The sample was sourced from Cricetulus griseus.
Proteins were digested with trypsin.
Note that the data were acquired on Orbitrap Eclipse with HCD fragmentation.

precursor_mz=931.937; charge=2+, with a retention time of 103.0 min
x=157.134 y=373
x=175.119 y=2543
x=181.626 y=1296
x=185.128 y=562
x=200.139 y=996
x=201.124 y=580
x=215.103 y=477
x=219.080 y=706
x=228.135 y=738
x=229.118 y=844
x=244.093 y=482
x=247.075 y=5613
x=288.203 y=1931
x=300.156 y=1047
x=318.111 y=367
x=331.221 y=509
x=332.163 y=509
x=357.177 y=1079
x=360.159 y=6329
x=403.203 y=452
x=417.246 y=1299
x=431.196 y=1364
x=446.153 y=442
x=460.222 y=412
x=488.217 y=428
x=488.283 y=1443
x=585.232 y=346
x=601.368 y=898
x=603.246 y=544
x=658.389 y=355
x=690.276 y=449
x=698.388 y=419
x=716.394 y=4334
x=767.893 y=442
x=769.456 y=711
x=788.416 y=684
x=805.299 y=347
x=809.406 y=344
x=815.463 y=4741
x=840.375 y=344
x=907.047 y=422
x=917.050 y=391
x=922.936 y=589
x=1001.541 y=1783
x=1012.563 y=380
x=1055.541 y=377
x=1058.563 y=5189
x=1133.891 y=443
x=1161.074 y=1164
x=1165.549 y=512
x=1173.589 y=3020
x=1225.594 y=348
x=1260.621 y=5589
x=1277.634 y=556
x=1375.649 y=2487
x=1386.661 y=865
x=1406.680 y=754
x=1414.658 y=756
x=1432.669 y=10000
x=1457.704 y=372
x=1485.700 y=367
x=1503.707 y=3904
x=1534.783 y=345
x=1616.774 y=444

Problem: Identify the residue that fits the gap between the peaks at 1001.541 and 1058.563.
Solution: Here the gap is 57.022, a match for glycine (G) with its residue mass of 57.021.

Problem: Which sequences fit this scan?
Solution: MDLAGDSDGWVS[Formyl]LAELR [fairly high]

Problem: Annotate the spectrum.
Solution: y1 +R (175.119) | y2 +L (288.203) | y3 +E (417.246) | y4 +A (488.283) | y5 +L (601.368) | y6 +S[Formyl] (716.394) | y7 +V (815.463) | y8 +W (1001.541) | y9 +G (1058.563) | y10 +D (1173.589) | y11 +S (1260.621) | y12 +D (1375.649) | y13 +G (1432.669) | y14 +A (1503.707) | b2 +MD (247.075) | b3 +L (360.159) | b4 +A (431.196) | b5 +G (488.217) | b6 +D (603.246) | b7 +S (690.276) | b8 +D (805.299) | y6-H2O (698.388) | y13-H2O (1414.658) | y14-H2O (1485.700) | b6-H2O (585.232) | a2 (219.080) | a3 (332.163) | a4 (403.203) | a5 (460.222) | precursor-H2O++ (922.936) | int. LA-CO (157.134) | int. LA (185.128) | int. DL-CO (201.124) | int. VS[Formyl] (215.103) | int. DL (229.118) | int. AGD (244.093) | int. DLA (300.156) | int. DLAG (357.177)